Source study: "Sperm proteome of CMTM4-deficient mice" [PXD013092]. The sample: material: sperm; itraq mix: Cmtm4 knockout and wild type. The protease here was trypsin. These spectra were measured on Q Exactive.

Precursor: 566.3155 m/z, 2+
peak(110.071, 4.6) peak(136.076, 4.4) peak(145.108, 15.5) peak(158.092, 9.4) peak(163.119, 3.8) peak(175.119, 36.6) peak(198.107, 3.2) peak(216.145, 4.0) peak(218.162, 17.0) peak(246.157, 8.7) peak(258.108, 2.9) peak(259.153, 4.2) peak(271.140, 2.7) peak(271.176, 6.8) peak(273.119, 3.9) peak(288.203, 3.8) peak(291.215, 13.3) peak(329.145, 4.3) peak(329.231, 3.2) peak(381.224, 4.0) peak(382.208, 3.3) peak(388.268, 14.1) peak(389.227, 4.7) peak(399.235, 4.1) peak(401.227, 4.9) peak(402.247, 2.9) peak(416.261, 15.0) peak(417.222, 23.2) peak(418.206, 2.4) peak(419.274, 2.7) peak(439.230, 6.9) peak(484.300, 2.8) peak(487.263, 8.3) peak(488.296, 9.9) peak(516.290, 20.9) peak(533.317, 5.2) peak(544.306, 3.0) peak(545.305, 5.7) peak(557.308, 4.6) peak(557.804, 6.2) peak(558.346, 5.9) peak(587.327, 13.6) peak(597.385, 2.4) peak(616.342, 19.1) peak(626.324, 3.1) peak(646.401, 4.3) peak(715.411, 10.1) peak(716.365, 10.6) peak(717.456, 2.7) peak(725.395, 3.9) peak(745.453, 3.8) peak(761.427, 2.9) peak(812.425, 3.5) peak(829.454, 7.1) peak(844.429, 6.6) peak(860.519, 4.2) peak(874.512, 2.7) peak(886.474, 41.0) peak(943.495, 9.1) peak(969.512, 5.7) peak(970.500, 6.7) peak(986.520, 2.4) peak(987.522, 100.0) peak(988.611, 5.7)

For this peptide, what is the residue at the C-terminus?
R (arginine).

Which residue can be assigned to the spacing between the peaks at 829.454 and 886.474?
gap=57.020; residue=glycine (G); residue mass=57.021

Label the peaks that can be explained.
175.119 y1 +R, 288.203 y2 +L, 416.261 y3 +Q, 545.305 y4 +E, 616.342 y5 +A, 715.411 y6 +V, 829.454 y7 +N, 886.474 y8 +G, 246.157 b1 +(itraq4)-T, 417.222 b3 +GN, 516.290 b4 +V, 587.327 b5 +A, 716.365 b6 +E, 844.429 b7 +Q, 158.092 y1-NH3, 271.176 y2-NH3, 399.235 y3-NH3, 812.425 y7-NH3, 218.162 a1, 389.227 a3, 488.296 a4, 557.308 p-H2O 2+, 557.804 p-NH3 2+, 258.108 internal-EQ, 271.140 internal-GNV, 329.145 internal-AEQ, 145.108 tag ion

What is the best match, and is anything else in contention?
#1 (itraq4)-TGNVAEQLR	99%

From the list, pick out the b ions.
b1, b3, b4, b5, b6 and b7.

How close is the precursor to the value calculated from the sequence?
The error is -0.1 ppm relative to the theoretical m/z of 566.3156.